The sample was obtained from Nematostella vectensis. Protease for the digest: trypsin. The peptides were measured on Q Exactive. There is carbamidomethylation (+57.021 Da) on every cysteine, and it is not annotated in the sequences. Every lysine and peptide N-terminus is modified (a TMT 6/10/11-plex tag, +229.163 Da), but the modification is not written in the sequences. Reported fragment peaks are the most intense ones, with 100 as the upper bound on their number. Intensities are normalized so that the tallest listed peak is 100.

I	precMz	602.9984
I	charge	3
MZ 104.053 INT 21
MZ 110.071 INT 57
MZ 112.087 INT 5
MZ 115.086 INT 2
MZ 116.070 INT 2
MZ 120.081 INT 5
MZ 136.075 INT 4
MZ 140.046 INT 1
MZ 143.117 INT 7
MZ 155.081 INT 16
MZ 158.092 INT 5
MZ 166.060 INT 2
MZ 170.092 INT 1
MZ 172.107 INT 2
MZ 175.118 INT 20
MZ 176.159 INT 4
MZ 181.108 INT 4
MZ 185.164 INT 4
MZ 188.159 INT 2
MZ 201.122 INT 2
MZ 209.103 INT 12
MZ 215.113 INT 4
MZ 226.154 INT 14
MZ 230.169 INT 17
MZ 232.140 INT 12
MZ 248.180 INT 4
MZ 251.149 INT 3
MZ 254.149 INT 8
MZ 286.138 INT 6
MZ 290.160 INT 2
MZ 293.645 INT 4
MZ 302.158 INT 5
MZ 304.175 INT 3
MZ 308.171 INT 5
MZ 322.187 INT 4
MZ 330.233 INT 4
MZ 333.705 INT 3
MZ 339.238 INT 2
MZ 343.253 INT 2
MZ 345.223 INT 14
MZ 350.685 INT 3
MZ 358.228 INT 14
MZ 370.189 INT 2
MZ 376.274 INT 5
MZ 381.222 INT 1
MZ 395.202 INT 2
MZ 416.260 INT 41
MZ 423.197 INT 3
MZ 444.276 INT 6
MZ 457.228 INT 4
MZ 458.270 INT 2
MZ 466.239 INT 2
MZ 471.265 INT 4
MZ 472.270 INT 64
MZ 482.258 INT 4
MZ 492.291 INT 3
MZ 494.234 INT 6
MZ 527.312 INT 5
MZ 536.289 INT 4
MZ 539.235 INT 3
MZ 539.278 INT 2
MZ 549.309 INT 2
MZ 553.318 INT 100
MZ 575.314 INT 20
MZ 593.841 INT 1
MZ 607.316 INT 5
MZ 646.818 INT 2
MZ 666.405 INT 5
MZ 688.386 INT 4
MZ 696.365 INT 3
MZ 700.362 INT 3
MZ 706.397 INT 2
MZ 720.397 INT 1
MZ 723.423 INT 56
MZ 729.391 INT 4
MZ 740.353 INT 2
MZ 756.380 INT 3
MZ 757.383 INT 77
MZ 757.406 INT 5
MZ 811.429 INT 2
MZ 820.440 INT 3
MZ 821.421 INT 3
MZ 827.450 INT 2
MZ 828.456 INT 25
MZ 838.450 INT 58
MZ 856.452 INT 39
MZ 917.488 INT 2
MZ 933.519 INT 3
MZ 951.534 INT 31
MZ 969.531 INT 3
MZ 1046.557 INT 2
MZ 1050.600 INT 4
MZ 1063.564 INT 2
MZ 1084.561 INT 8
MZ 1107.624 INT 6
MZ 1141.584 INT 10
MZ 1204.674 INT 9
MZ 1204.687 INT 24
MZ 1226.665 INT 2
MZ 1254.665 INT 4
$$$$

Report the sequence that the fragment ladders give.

Precursor neutral mass is 1805.973 Da (m/z 602.9984, charge state 3+).

For the y series, read from the C-terminus and start from water plus a proton (19.018):
y1 175.118: +156.100 = R
y2 232.140: +57.022 = G
y3 345.223: +113.083 = L/I
y4 416.260: +71.037 = A
y5 553.318: +137.058 = H
y6 666.405: +113.087 = L/I
y7 723.423: +57.018 = G
y8 838.450: +115.027 = perhaps D
y9 951.534: +113.084 = L/I
y10 1050.600: +99.066 = V
y11 1107.624: +57.024 = G
y12 1204.674: +97.050 = P
Whole peptide (MH+) minus the last y ion: 602.31 = an unresolved gap

b ions: N-terminus first, starting mass one proton (1.007):
b1 358.228: +357.221 = Q with the terminal +229.16
b2 472.270: +114.042 = N
b4 700.362: +228.092 = a mass that would fit D + L/I, or E + V, or M + P, or N + N
b5 757.383: +57.021 = G
b6 856.452: +99.069 = V
b7 969.531: +113.079 = L/I
b8 1084.561: +115.030 = perhaps D
b9 1141.584: +57.023 = G
b10 1254.665: +113.081 = L/I

Joining the ladders at b 472.270 and y 1204.674: 131.04 = M

Putting the steps together: QNMPGVL<115.030>GLHALGR. This is not a full sequence. L = Leu or Ile.

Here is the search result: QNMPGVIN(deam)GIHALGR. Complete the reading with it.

115.030 = N(deam) (calculated 115.027)
Total: 1805.977 Da calculated, 1805.973 Da from the precursor.

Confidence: 99%
Marked peaks:
m/z 175.12: y1 +R
m/z 232.14: y2 +G
m/z 345.22: y3 +L
m/z 416.26: y4 +A
m/z 553.32: y5 +H
m/z 666.41: y6 +I
m/z 333.71: y6²⁺
m/z 723.42: y7 +G
m/z 838.45: y8 +N(deam)
m/z 951.53: y9 +I
m/z 1050.60: y10 +V
m/z 1107.62: y11 +G
m/z 1204.67: y12 +P
m/z 358.23: b1 +Q
m/z 472.27: b2 +N
m/z 700.36: b4 +MP
m/z 757.38: b5 +G
m/z 856.45: b6 +V
m/z 969.53: b7 +I
m/z 1084.56: b8 +N(deam)
m/z 1141.58: b9 +G
m/z 1254.67: b10 +I
m/z 696.37: b11²⁺ +H
m/z 158.09: y1-NH3
m/z 215.11: y2-NH3
m/z 536.29: y5-NH3
m/z 706.40: y7-NH3
m/z 821.42: y8-NH3
m/z 740.35: b5-NH3
m/z 330.23: a1
m/z 444.28: a2
m/z 575.31: a3
m/z 729.39: a5
m/z 828.46: a6
m/z 1226.67: a10
m/z 155.08: internal PG
m/z 181.11: internal HA-CO
m/z 209.10: internal HA
m/z 251.15: internal IH
m/z 254.15: internal PGV
m/z 286.14: internal IN(deam)G
m/z 308.17: internal GIH
m/z 322.19: internal IHA
m/z 423.20: internal N(deam)GIH
m/z 482.26: internal PGVIN(deam)
m/z 539.28: internal PGVIN(deam)G
m/z 104.05: imm M
m/z 110.07: imm H
m/z 112.09: imm R-NH3
m/z 230.17: cleaved tag